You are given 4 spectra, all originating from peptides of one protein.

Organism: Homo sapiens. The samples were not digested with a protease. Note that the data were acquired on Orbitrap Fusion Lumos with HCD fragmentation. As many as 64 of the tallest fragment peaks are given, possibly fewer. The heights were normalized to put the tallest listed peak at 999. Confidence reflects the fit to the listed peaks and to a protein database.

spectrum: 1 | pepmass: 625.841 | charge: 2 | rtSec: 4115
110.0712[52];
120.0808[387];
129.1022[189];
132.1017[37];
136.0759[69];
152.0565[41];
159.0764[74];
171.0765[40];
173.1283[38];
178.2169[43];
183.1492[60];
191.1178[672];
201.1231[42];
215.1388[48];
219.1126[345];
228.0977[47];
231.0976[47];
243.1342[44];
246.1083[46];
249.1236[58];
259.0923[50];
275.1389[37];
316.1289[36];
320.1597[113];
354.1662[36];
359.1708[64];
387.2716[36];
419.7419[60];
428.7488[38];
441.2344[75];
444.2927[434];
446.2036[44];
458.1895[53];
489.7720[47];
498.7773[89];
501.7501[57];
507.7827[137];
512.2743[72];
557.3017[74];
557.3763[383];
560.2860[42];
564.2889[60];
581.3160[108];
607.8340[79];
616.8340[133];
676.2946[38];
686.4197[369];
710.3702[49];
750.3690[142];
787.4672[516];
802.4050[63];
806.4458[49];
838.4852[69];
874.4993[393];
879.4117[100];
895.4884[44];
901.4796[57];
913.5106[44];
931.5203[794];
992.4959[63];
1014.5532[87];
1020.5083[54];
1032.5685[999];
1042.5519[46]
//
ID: AFTGSTEIGRVI
Match probability: 0.99
Marked peaks: 132.1017 (y1 +I), 387.2716 (y3 +RV), 444.2927 (y4 +G), 557.3763 (y5 +I), 686.4197 (y6 +E), 787.4672 (y7 +T), 874.4993 (y8 +S), 931.5203 (y9 +G), 1032.5685 (y10 +T), 219.1126 (b2 +AF), 320.1597 (b3 +T), 1020.5083 (b10), 428.7488 (y8-H2O++), 913.5106 (y9-H2O), 1014.5532 (y10-H2O), 507.7827 (y10-H2O++), 581.3160 (y11-H2O++), 359.1708 (b4-H2O), 446.2036 (b5-H2O), 676.2946 (b7-H2O), 501.7501 (b10-H2O++), 191.1178 (a2), 616.8340 (prec-H2O++), 159.0764 (internal TG), 215.1388 (internal EI-CO), 228.0977 (internal TGS-H2O), 231.0976 (internal TE), 243.1342 (internal EI), 246.1083 (internal TGS), 249.1236 (internal FT), 120.0808 (imm F)

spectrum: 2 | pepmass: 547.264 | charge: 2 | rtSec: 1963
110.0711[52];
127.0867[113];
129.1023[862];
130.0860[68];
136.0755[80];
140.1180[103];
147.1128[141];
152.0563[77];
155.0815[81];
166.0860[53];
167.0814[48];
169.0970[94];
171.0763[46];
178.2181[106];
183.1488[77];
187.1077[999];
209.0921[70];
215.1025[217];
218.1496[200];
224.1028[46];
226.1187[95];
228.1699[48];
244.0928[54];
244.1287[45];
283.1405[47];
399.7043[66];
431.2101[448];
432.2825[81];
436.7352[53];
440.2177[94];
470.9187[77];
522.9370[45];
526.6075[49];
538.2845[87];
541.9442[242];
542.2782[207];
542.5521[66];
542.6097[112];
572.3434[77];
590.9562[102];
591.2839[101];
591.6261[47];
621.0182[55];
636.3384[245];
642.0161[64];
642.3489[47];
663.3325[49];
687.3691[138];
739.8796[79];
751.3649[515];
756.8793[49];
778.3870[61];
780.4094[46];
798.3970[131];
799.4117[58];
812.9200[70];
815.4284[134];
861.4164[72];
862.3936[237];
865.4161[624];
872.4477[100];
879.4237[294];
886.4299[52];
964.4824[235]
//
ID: DVQDGM(+15.99)TIAK
Match probability: 0.99
Marked peaks: 147.1128 (y1 +K), 218.1496 (y2 +A), 432.2825 (y4 +TI), 636.3384 (y6 +GM(+15.99)), 751.3649 (y7 +D), 879.4237 (y8 +Q), 440.2177 (y8++), 215.1025 (b2 +DV), 129.1023 (y1-H2O), 130.0860 (y1-NH3), 572.3434 (y6-CH4SO), 687.3691 (y7-CH4SO), 815.4284 (y8-CH4SO), 861.4164 (y8-H2O), 862.3936 (y8-NH3), 431.2101 (y8-H2O++), 187.1077 (a2)

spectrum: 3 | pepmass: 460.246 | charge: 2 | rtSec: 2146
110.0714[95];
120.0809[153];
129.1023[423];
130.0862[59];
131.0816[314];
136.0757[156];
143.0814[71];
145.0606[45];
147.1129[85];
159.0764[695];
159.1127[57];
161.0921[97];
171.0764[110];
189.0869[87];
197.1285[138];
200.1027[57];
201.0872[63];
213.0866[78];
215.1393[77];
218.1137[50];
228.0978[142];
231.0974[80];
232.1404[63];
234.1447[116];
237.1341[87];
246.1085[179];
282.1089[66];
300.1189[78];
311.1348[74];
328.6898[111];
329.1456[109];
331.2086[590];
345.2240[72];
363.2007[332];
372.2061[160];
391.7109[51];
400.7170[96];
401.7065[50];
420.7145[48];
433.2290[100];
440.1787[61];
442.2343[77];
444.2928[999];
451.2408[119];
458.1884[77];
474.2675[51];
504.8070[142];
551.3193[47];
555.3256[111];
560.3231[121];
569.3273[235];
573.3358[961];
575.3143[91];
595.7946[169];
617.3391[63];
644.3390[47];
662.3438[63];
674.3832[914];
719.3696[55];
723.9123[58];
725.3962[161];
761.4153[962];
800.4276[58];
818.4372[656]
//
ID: TGSTEIGRV
Match probability: 0.99
Marked peaks: 331.2086 (y3 +GRV), 444.2928 (y4 +I), 573.3358 (y5 +E), 674.3832 (y6 +T), 761.4153 (y7 +S), 818.4372 (y8 +G), 159.0764 (b2 +TG), 246.1085 (b3 +S), 401.7065 (b8++), 555.3256 (y5-H2O), 328.6898 (y6-H2O++), 372.2061 (y7-H2O++), 800.4276 (y8-H2O), 400.7170 (y8-H2O++), 228.0978 (b3-H2O), 329.1456 (b4-H2O), 458.1884 (b5-H2O), 131.0816 (a2), 218.1137 (a3), 451.2408 (prec-H2O++), 145.0606 (internal GS), 161.0921 (internal ST-CO), 171.0764 (internal ST-H2O), 189.0869 (internal ST), 213.0866 (internal TE-H2O), 231.0974 (internal TE)

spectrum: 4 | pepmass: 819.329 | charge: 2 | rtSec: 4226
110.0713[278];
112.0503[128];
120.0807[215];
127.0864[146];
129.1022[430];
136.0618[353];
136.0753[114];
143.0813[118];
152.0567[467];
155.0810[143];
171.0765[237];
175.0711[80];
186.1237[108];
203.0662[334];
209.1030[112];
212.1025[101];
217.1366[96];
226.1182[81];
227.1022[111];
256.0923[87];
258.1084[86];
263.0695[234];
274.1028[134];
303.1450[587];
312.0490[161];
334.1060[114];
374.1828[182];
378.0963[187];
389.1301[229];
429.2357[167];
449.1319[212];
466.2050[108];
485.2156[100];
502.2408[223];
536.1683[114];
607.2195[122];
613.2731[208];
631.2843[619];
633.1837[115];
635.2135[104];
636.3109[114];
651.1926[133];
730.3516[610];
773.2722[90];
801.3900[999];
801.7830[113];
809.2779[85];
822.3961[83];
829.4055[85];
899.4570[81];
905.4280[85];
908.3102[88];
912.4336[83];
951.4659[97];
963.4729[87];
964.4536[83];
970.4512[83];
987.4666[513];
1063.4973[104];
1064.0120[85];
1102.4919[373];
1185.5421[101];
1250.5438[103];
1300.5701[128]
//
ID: SDADM(+15.99)DWAVEQAHF
Match probability: 0.99
Marked peaks: 303.1450 (y2 +HF), 374.1828 (y3 +A), 502.2408 (y4 +Q), 631.2843 (y5 +E), 730.3516 (y6 +V), 801.3900 (y7 +A), 987.4666 (y8 +W), 1102.4919 (y9 +D), 203.0662 (b2 +SD), 274.1028 (b3 +A), 389.1301 (b4 +D), 536.1683 (b5 +M(+15.99)), 651.1926 (b6 +D), 908.3102 (b8 +WA), 485.2156 (y4-NH3), 613.2731 (y5-H2O), 970.4512 (y8-NH3), 256.0923 (b3-H2O), 633.1837 (b6-H2O), 773.2722 (b7-CH4SO), 175.0711 (a2), 209.1030 (internal AH), 258.1084 (internal EQ), 263.0695 (internal DM(+15.99)), 334.1060 (internal ADM(+15.99)), 378.0963 (internal DM(+15.99)D), 449.1319 (internal DADM(+15.99)), 466.2050 (internal EQAH), 110.0713 (imm H), 120.0807 (imm F)

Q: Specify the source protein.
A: Aldehyde dehydrogenase, mitochondrial (ALDH2, P05091).

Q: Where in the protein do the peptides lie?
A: AFTGSTEIGRVI (259-270), TGSTEIGRV (261-269), SDADMDWAVEQAHF (296-309), DVQDGMTIAK (405-414).

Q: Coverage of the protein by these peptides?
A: The coverage comes to 36 of 517 residues, or 7%.